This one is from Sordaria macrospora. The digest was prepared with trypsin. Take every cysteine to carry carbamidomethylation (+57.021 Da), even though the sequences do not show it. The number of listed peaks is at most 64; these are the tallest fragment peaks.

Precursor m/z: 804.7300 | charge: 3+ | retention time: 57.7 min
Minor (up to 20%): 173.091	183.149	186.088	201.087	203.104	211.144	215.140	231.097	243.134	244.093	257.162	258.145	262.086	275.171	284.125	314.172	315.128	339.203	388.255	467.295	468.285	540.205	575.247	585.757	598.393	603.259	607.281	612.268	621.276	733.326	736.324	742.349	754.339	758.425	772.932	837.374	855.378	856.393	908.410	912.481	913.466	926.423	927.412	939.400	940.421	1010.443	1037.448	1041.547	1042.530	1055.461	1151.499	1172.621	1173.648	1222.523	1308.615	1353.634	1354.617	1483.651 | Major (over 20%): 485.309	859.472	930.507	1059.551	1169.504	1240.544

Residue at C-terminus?
K (lysine).

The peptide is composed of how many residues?
Peptide length = 22 residues.

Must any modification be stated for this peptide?
Yes, this peptide has deamidation on N3.

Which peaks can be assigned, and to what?
173.091 is internal TA, 183.149 is internal IP-CO, 186.088 is internal NA, 201.087 is internal AE, 203.104 is a2, 211.144 is internal IP, 215.140 is internal TI, 231.097 is b2, 243.134 is internal IE, 244.093 is internal EN, 257.162 is y2-H2O, 258.145 is y2-NH3, 262.086 is internal TC, 275.171 is y2, 314.172 is internal AIE, 315.128 is internal AEN, 339.203 is internal PLQ, 388.255 is y3, 467.295 is y4-H2O, 468.285 is y4-NH3, 485.309 is y4, 540.205 is b5, 598.393 is y5, 612.268 is b12-NH3++, 733.326 is b14-NH3++, 736.324 is b7-H2O, 754.339 is b7, 758.425 is y6, 837.374 is b8-H2O, 855.378 is b8, 859.472 is y7, 908.410 is b9-H2O, 926.423 is b9, 930.507 is y8, 1037.448 is b10-H2O, 1041.547 is y9-H2O, 1042.530 is y9-NH3, 1055.461 is b10, 1059.551 is y9, 1151.499 is b11-H2O, 1169.504 is b11, 1172.621 is y10, 1222.523 is b12-H2O, 1240.544 is b12, 1353.634 is b13

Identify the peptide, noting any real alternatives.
{"TEN(deam)GHTITAENAIEATCIPLQK": "fairly high, 95%"}

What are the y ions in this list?
y2, y3, y4, y5, y6, y7, y8, y9 and y10.